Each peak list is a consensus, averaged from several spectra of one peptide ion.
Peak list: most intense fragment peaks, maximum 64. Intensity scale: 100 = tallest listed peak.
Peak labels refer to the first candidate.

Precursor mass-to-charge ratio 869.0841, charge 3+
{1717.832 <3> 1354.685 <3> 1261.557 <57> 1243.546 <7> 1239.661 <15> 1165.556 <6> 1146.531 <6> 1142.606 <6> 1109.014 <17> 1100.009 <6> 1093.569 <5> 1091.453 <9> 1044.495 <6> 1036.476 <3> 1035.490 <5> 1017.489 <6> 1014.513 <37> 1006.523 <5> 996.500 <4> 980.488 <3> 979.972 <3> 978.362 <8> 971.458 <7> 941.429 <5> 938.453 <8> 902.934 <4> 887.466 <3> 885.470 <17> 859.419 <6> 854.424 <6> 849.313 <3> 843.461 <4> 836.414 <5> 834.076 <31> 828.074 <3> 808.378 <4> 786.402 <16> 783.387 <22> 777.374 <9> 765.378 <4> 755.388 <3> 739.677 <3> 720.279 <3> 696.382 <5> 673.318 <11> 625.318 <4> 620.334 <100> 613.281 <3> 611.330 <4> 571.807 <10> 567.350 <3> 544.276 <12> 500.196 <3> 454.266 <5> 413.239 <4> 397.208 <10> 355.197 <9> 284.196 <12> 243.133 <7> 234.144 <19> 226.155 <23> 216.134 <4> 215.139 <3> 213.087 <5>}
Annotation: 234.144 -> y2, 397.208 -> y3, 544.276 -> y4, 673.318 -> y5, 786.402 -> y6, 885.470 -> y7, 1014.513 -> y8, 1142.606 -> y9, 571.807 -> y9(2+), 1239.661 -> y10, 620.334 -> y10(2+), 1354.685 -> y11, 1717.832 -> y14, 859.419 -> y14(2+), 902.934 -> y15(2+), 938.453 -> y16(2+), 284.196 -> b3, 413.239 -> b4, 216.134 -> y2-H2O, 996.500 -> y8-H2O, 611.330 -> y10-H2O(2+), 213.087 -> DP internal, 215.139 -> IE-CO internal, 226.155 -> PK internal, 243.133 -> IE internal, 355.197 -> PKE internal, 454.266 -> PKEV internal, 567.350 -> PKEVI internal, 696.382 -> PKEVIE internal
Candidate: GLIEEM[+57.0215]ASAYEDPKEVIEFYSK - fairly confident, 85% or GLIEE[+57.0215]MASAYEDPKEVIEFYSK - doubtful, 10%
Molecular formula: C117H177N25O40S
Bond coverage: 15 of 21
Protein's organism: Escherichia coli

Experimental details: organism=Escherichia coli. Fragmentation method: HCD.